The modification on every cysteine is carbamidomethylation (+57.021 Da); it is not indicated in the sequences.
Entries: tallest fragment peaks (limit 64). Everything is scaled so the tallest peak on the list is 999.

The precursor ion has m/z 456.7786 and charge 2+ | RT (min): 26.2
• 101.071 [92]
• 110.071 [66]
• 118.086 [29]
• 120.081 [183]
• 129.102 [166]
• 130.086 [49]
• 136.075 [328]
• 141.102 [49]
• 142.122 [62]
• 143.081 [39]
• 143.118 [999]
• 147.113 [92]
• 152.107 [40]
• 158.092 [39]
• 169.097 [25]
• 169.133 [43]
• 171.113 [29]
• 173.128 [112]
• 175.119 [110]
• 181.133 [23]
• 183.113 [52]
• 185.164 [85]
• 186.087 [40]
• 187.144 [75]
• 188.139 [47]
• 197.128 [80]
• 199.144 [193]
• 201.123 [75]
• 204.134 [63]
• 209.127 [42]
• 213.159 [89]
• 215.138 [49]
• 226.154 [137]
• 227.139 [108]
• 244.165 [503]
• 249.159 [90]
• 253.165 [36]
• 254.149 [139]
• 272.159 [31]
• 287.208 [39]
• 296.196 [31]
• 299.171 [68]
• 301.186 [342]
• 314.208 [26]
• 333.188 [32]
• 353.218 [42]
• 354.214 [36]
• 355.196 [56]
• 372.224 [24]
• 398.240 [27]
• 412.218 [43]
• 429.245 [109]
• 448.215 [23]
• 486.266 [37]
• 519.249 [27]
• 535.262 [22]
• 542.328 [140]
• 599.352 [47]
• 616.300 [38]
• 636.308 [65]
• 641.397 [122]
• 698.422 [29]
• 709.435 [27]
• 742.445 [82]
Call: TLVVLDPR (35%)
Fragment annotation: y1 175.12, y5 599.35, y6 698.42, b2 215.14, b3 314.21, b6 641.40, y1-NH3 158.09, b2-H2O 197.13, b3-H2O 296.20, a2 187.14

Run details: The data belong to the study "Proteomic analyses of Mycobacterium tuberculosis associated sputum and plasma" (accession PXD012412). Organisms in this study: Mycobacterium tuberculosis and Homo sapiens. Sample conditions: extract: FASP tryptic digest. Proteins were cut into peptides with trypsin. The peptide ions were fragmented by HCD; the mass spectrometer was Q Exactive.